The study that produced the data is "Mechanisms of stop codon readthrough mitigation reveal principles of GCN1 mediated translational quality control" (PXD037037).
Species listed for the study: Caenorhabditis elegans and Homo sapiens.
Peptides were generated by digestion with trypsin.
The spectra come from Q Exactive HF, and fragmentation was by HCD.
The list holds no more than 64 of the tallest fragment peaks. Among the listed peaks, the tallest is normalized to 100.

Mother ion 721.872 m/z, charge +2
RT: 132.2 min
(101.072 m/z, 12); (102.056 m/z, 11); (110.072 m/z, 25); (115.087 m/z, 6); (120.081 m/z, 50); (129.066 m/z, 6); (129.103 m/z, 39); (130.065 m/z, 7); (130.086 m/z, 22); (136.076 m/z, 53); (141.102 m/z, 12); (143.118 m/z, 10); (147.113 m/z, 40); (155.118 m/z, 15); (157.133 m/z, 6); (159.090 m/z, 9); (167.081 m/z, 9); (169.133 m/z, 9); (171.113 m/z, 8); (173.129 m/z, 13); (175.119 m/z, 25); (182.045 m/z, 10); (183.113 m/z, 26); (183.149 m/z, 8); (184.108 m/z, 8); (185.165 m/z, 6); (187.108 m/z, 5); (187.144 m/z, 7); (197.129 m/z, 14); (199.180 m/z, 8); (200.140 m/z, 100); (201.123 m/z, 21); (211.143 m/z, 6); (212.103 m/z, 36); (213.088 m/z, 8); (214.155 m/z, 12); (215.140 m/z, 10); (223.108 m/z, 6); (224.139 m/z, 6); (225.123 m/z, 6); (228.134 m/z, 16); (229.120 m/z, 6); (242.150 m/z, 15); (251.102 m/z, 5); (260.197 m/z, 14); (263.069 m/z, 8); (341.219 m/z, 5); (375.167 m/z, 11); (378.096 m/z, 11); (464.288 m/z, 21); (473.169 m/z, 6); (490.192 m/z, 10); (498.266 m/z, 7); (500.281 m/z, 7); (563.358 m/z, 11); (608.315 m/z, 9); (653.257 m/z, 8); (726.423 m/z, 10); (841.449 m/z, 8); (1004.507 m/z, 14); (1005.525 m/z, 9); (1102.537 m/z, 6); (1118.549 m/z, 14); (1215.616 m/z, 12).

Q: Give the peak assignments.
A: y1 147.113, y2 260.197, y4 464.288, y5 563.358, y6 726.423, y7 841.449, y8 1004.507, y9 1118.549, y10 1215.616, y10^2 608.315, b2 228.134, y1-18 129.103, y1-17 130.086, a2 200.140, internal LP-28 183.149, internal PN-28 184.108, internal LP 211.143, internal PN 212.103, internal PNY 375.167, internal PNYD 490.192, internal PNYDY 653.257, immonium F 120.081, immonium Y 136.076

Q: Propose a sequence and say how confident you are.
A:
1) NLPNYDYVGFIK (99%)